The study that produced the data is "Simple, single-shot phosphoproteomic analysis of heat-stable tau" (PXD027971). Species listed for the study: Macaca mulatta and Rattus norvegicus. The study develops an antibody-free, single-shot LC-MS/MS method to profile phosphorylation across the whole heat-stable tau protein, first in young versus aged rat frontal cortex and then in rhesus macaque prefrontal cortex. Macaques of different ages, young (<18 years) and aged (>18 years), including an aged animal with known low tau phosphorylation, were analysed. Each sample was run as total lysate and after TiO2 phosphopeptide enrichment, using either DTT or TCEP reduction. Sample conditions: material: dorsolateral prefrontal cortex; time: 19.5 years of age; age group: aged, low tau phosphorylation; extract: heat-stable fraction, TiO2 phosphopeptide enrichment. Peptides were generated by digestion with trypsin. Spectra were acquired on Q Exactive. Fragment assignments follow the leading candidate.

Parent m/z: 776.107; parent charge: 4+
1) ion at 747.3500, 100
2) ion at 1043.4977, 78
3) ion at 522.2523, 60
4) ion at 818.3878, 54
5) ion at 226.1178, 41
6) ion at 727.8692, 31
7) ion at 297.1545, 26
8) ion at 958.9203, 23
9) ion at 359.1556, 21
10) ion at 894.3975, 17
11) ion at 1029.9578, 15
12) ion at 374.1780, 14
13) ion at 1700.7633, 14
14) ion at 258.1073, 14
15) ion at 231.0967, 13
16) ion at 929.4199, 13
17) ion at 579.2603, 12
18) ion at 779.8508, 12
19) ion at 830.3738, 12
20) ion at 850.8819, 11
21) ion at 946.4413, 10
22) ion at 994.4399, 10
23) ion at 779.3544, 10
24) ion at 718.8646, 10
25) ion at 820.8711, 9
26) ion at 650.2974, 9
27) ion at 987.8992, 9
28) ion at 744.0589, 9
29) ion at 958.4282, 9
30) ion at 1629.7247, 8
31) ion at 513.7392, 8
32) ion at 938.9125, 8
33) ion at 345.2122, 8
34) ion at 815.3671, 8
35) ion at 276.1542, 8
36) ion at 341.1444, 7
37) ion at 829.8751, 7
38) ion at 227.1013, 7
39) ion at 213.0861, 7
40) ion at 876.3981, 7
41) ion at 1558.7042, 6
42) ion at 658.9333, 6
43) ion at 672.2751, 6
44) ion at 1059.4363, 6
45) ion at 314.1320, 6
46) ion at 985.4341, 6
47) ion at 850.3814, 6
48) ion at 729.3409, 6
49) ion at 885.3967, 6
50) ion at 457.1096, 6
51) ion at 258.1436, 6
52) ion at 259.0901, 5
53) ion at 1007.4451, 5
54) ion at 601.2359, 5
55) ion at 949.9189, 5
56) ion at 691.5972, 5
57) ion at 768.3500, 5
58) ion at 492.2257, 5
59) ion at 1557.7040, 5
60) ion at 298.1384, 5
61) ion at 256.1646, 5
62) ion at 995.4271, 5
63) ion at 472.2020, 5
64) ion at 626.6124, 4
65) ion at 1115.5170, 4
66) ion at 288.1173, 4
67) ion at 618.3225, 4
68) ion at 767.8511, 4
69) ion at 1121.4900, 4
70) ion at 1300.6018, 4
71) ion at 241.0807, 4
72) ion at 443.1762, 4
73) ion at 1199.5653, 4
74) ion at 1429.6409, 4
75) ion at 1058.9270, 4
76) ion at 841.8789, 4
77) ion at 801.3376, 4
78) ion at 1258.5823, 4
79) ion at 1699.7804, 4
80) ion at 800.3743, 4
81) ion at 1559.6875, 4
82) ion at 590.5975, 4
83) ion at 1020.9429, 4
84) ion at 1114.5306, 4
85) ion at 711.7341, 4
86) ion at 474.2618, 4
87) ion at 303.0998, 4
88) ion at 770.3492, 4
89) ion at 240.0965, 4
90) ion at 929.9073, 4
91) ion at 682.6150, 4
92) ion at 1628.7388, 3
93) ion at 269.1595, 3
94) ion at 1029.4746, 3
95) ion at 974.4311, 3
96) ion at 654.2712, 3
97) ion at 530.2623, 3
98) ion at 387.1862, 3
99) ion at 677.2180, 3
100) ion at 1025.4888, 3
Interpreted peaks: y2 +EK at 276.1542, y4 +SE at 492.2257, y5 +S at 579.2603, y6 +A at 650.2974, y7 +P at 747.3500, y7 2+ at 374.1780, y8 +A at 818.3878, y9 +Q at 946.4413, y10 +P at 1043.4977, y10 2+ at 522.2523, y19 2+ at 929.9073, b3 +AGE at 258.1073, b4 +T at 359.1556, b7 +PSE at 672.2751, b9 +EK at 929.4199, b11 +KG at 1114.5306, b13 +EG at 1300.6018, b16 +DAA at 1557.7040, b16 2+ at 779.3544, b17 2+ +T at 829.8751, b18 2+ +E at 894.3975, b19 2+ +Q[Deamidated] at 958.9203, b20 2+ +A at 994.4399, b21 2+ +A at 1029.9578, y2-H2O at 258.1436, y3-H2O at 387.1862, y7-H2O at 729.3409, y8-H2O at 800.3743, y10-H2O at 1025.4888, y10-NH3 2+ at 513.7392, b3-H2O at 240.0965, b4-H2O at 341.1444, b7-H2O at 654.2712, b16-H2O 2+ at 770.3492, b17-H2O 2+ at 820.8711, b18-H2O 2+ at 885.3967, b19-H2O 2+ at 949.9189, b20-H2O 2+ at 985.4341, b21-H2O 2+ at 1020.9429, internal ET-H2O at 213.0861, internal PQ at 226.1178, internal ET at 231.0967, internal EE-H2O at 241.0807, internal EE at 259.0901, internal GET at 288.1173, internal APQ at 297.1545, internal PSE at 314.1320, internal PSEE at 443.1762, internal PASSE at 472.2020, b16 2+ isotope at 779.8508, b17 2+ isotope at 830.3738, b16 isotope at 1558.7042
Top candidate: AGETPSEEKKGEGDAATEQ[Deamidated]AAPQAPASSEEK, 90%
Elemental formula: C126H201N35O56
Calculated monoisotopic mass: 3100.3956 Da
Matched intensity: 72%
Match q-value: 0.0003
Observed mass: 3100.399 Da
Residues whose order the peaks leave open: A1-E3, P5-E7, E8-K9, K10-G11, D14-A16, S28-E29, E30-K31